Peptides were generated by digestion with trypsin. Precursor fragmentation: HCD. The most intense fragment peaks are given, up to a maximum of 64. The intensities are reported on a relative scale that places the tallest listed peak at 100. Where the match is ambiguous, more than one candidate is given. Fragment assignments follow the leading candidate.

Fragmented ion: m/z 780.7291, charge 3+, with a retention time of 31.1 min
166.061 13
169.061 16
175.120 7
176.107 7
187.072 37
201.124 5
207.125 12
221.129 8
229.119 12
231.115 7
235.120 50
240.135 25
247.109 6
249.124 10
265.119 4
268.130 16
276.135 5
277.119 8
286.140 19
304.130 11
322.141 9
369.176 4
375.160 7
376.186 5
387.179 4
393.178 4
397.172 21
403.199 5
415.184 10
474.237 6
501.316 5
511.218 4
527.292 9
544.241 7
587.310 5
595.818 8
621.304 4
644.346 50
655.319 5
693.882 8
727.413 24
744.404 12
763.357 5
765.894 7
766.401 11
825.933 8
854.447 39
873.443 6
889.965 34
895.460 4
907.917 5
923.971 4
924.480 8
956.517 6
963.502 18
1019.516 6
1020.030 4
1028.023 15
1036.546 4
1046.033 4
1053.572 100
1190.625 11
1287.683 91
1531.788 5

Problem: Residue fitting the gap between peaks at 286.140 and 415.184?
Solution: For a gap of 129.044, the match is glutamate (E), with residue mass 129.043.

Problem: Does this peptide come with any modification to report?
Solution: Modifications to report: none.

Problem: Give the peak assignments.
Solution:
175.120,y1
501.316,y4
727.413,y6
956.517,y8
1053.572,y9
527.292,y9²⁺
1190.625,y10
595.818,y10²⁺
1287.683,y11
644.346,y11²⁺
693.882,y12²⁺
744.404,y13²⁺
825.933,y14²⁺
854.447,y15²⁺
889.965,y16²⁺
963.502,y17²⁺
1028.023,y18²⁺
187.072,b2
286.140,b3
415.184,b4
1036.546,y9-NH3
587.310,y10-NH3²⁺
1019.516,y18-NH3²⁺
169.061,b2-H2O
268.130,b3-H2O
397.172,b4-H2O
544.241,b5-H2O
201.124,int TV
207.125,int PH-CO
229.119,int VE
235.120,int PH
247.109,int YT-H2O
249.124,int EF-CO
265.119,int YT
276.135,int FAG
277.119,int EF
304.130,int GYT-H2O
322.141,int GYT
376.186,int VEF
393.178,int AGYT

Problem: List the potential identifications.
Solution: EGVEFAGYTVPHPTQPEINVR
ID confidence: 99%

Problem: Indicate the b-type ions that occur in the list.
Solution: b2, b3 and b4.

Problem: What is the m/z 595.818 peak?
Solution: m/z 595.818 is due to y10²⁺, that is, the last 10 residues (HPTQPEINVR), charge 2+.